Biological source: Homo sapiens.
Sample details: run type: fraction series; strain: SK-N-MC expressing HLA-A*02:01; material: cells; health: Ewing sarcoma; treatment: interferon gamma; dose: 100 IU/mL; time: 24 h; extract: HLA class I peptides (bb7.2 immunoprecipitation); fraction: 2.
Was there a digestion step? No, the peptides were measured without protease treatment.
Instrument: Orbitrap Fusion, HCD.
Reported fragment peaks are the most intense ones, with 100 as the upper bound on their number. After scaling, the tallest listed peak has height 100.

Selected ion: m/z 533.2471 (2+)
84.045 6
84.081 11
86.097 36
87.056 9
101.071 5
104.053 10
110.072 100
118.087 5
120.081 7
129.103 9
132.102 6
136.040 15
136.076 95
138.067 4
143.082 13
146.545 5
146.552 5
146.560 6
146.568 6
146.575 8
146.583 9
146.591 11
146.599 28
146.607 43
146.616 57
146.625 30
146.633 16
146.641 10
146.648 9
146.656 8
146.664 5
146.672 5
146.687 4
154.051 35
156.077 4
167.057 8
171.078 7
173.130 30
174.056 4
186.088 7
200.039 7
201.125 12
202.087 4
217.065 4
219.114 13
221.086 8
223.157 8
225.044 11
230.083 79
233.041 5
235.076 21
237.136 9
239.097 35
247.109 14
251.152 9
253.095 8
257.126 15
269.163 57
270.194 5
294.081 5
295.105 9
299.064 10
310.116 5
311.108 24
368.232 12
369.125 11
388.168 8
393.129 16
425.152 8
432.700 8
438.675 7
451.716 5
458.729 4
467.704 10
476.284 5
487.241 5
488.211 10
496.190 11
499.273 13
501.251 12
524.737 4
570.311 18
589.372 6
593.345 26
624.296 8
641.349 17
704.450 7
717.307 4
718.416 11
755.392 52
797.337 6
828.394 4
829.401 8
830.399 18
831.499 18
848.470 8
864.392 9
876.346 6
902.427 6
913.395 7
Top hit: YM[Oxidation]NAAMVHI
Est. probability: 99%
Elemental formula: C46H72N12O13S2
Bond coverage: 8 of 8
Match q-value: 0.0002
Species: Homo sapiens
Stretches of unproven order: none
Marked peaks: immonium H = 110.072, immonium Y = 136.076, y2 = 269.163, y7 = 755.392, immonium L/I = 86.097, b2 = 311.108, y5 = 570.311, y6 = 641.349, internal-NAA = 257.126, b2-CH4SO = 247.109, y4 = 499.273, precursor-CH4SO 2+ = 501.251, y3 = 368.232, b4 = 496.190, b8 2+ = 467.704, immonium M = 104.053, y2-H2O = 251.152, immonium N = 87.056, internal-NAAM = 388.168, b3 = 425.152, y1 = 132.102, y8 = 902.427, b7 = 797.337, y8 2+ = 451.716, precursor-NH3 2+ = 524.737